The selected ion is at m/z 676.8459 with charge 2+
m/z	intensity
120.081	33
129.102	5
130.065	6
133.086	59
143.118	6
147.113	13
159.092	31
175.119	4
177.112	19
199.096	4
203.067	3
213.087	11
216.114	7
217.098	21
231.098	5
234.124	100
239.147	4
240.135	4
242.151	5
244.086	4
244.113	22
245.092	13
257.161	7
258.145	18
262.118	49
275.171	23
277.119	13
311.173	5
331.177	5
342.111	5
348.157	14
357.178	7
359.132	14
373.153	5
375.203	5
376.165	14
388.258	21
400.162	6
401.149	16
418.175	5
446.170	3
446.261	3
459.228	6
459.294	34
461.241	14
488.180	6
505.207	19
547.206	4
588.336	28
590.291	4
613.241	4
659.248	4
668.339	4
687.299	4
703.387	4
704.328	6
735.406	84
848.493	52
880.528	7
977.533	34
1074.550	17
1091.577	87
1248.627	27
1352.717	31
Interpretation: NFNELFEAIQK [99%]
Modifications: none
Formula: C62H93N15O19
Error: +0.0 ppm
Backbone bonds with an ion: 9 of 10
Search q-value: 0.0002
Measured neutral mass: 1351.677 Da
Peak labels: a2 (234.124), y9 (1091.577), y6 (735.406), y7 (848.493), b2 (262.118), y8 (977.533), y4 (459.294), F immonium (120.081), y5 (588.336), y2 (275.171), b2-H2O (244.113), y3 (388.258), b4 (505.207), y2-NH3 (258.145), y9-NH3 (1074.550), internal FEA (348.157), b3-NH3 (359.132), b3 (376.165), internal LFEA (461.241), b2-NH3 (245.092), internal FE (277.119), y1 (147.113), y2-H2O (257.161), internal NEL (357.178), b4-NH3 (488.180), y1-H2O (129.102), internal IQ (242.151), precursor-NH3++ (668.339)

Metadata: The study covers Spodoptera frugiperda and Trichoplusia ni. Conditions of this sample: strain: High Five; material: cells; extract: tryptic peptides, high pH reversed-phase prefractionated; method: MaxQuant Andromeda peak list, HCD FTMS. Proteins were cut into peptides with trypsin. Where isotope peaks gave a fragment's charge, it was converted to its singly charged m/z.